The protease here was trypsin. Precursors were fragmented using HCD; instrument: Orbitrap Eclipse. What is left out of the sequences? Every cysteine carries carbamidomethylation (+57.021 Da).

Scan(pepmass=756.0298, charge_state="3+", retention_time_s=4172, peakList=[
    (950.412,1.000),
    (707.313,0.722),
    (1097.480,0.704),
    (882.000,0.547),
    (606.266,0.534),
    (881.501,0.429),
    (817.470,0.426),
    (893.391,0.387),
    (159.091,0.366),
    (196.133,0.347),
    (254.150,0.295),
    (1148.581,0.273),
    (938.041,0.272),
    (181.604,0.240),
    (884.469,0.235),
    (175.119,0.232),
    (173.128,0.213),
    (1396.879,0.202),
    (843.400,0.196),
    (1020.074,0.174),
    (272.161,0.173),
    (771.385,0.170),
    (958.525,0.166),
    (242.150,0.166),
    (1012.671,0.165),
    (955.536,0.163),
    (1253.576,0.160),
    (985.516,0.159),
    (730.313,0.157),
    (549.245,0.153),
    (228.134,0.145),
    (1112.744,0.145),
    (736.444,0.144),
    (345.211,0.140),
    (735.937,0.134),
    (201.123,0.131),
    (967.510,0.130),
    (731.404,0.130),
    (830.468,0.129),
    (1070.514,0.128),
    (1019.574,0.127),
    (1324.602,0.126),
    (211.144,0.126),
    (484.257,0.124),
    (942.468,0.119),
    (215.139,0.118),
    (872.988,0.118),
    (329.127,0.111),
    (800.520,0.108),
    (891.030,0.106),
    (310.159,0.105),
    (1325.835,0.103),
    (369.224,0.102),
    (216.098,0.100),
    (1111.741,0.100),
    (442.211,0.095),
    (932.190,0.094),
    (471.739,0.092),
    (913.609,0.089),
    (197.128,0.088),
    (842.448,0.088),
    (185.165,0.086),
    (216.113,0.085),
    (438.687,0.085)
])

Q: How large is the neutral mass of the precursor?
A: 2265.068 Da = 3 × (m/z − 1.00728).

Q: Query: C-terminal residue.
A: R, arginine.

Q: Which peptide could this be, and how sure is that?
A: LSNSPCALVAGVFGWTGNMER
Probability correct: 99%

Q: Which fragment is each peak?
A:
ion	m/z
imm W	159.091
a2	173.128
y1	175.119
b2	201.123
int. VAG	228.134
int. PCA	329.127
y7-NH3++	438.687
int. PCAL	442.211
y4	549.245
y5	606.266
y6	707.313
b7	730.313
b8	843.400
y7	893.391
b9	942.468
y8	950.412
y9	1097.480
y11	1253.576
y12	1324.602

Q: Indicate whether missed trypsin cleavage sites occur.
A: No missed cleavages.

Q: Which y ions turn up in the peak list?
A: y1, y4, y5, y6, y7, y8, y9, y11 and y12.

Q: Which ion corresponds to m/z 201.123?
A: m/z 201.123 is b2: the first 2 residues (LS), charge 1+.